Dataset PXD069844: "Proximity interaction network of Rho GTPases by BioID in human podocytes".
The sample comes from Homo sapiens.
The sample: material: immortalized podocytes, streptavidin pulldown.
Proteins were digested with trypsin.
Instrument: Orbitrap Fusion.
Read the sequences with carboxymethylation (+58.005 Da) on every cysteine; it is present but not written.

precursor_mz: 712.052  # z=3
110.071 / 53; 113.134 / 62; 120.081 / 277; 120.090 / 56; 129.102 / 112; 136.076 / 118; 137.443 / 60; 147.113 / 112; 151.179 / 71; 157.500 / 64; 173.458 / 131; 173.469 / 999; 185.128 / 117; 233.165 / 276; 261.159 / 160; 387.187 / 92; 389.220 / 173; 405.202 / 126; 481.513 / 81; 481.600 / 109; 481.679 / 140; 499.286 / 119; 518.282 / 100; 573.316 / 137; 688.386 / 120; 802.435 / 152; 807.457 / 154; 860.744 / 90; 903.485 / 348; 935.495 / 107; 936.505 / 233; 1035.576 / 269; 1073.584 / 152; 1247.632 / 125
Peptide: LANSILFQSSGLTNGIIEEK [99%]
Monoisotopic mass: 2133.1317 Da
Share of listed intensity explained: 39%
Bond coverage: 10 of 19
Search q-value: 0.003
Taxon: Homo sapiens
Measured neutral mass: 2133.134 Da
Residues the ladder does not order: L1-A2, N3-I5, L6-Q8, G11-L12, G15-I16
Peak identities: {"y(1)": 147.11, "y(3)": 405.20, "y(4)": 518.28, "y(6)": 688.39, "y(7)": 802.44, "y(8)": 903.49, "y(10)": 1073.58, "y(12)": 1247.63, "b(2)": 185.13, "b(5)": 499.29, "y(1)-H2O": 129.10, "y(3)-H2O": 387.19, "int. LFQ": 389.22, "immonium F": 120.08}